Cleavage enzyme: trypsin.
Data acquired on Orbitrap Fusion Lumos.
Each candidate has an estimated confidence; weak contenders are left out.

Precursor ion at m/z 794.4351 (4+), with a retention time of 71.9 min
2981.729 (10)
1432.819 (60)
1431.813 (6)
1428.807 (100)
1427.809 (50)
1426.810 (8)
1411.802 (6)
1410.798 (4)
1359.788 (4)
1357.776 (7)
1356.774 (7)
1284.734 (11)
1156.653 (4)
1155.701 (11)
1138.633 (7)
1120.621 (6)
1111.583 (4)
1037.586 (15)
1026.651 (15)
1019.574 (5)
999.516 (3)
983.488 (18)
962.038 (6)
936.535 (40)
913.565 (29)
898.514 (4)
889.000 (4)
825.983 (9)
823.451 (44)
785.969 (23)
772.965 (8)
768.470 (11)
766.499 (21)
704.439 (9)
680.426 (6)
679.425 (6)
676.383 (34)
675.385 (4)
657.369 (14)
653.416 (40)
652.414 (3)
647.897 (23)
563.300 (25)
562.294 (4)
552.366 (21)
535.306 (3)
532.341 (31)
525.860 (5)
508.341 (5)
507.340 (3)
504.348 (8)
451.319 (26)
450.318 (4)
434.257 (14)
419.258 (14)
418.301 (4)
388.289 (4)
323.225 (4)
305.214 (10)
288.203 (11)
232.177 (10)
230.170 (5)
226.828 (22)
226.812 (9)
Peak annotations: whole tag (305.214) | b1+ (418.301) | b4++ (525.860) | b6++ (647.897) | y6+ (657.369) | b7++ (704.439) | b8++ (768.470) | b9++ (825.983) | b11-H2O++ (889.000) | b12++ (962.038) | y9+ (983.488)
Peptide call: (tmtpro)-IK(tmtpro)SLDELQDGSQVAVPNDPTNLGR
Est. probability: 90%
Elemental formula: C124[13C]14H230N34[15N]4O46
Mass error: -2.0 ppm
Bonds covered: 9 of 23
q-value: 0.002
Precursor neutral mass: 3173.711 Da
Residues the ladder does not order: K2-L4, D5-E6, G10-Q12, V13-V15, P16-D18, P19-R24
Probably co-isolated: (tmtpro)-EELFITTK(tmtpro) [z=2] - y1+ (451.319) | y2+ (552.366) | b2+ (563.300) | y3+ (653.416) | b3+ (676.383) | y4+ (766.499) | b4+ (823.451) | y5+ (913.565) | b5+ (936.535) | y6+ (1026.651) | b6+ (1037.586) | b7+ (1138.633) | y7+ (1155.701)